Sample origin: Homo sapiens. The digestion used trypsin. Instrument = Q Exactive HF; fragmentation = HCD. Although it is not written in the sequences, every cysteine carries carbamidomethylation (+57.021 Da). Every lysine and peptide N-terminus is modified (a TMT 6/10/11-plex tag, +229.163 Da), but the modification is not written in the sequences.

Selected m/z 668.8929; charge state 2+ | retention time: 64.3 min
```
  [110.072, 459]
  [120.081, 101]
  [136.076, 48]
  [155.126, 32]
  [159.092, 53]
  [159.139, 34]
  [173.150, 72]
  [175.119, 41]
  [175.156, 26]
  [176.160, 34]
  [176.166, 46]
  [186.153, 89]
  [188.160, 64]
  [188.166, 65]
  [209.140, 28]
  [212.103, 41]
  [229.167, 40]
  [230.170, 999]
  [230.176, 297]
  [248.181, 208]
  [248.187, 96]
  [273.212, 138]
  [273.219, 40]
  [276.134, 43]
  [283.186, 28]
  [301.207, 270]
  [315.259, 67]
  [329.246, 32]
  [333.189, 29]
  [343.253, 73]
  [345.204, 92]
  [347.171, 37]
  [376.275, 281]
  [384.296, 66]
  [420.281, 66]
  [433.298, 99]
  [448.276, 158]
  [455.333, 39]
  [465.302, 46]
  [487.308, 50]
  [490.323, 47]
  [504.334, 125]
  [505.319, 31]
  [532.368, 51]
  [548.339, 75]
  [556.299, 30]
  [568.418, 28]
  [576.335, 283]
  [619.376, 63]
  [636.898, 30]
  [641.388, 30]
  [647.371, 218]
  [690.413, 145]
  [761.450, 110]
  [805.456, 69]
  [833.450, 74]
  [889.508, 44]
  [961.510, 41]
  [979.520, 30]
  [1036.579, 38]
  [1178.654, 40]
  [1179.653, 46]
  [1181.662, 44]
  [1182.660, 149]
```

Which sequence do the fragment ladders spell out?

The precursor sits at m/z 668.8929 with charge 2+, so the neutral mass is 1335.771 Da.

Here is the y series, read from the C-terminus and starting from water plus a proton (19.018):
y1 376.275: +357.257 = K(+229.16)
y2 504.334: +128.059 = Q
y3 690.413: +186.079 = W
y4 761.450: +71.037 = A
y5 889.508: +128.058 = Q
y6 1036.579: +147.071 = F
Last y ion to whole peptide (MH+): 300.20 = A with the terminal +229.16

The b ions, taken from the N-terminus, build up from a proton (1.007):
b1 301.207: +300.200 = A with the terminal +229.16
b2 448.276: +147.069 = F
b3 576.335: +128.059 = Q
b4 647.371: +71.036 = A
b5 833.450: +186.079 = W
b6 961.510: +128.060 = Q
Gap between the last b ion and the whole peptide (MH+, less water): 357.26 = K(+229.16)

Matched to AFQAWQK, 1335.771 Da calc.

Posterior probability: 0.99
Peak labels: y1 at 376.275, y2 at 504.334, y3 at 690.413, y4 at 761.450, y5 at 889.508, y6 at 1036.579, b1 at 301.207, b2 at 448.276, b3 at 576.335, b4 at 647.371, b5 at 833.450, b6 at 961.510, y2-NH3 at 487.308, a1 at 273.212, a2 at 420.281, a3 at 548.339, a4 at 619.376, a5 at 805.456, int FQA at 347.171, imm(F) at 120.081, imm(W) at 159.092, whole tag at 230.170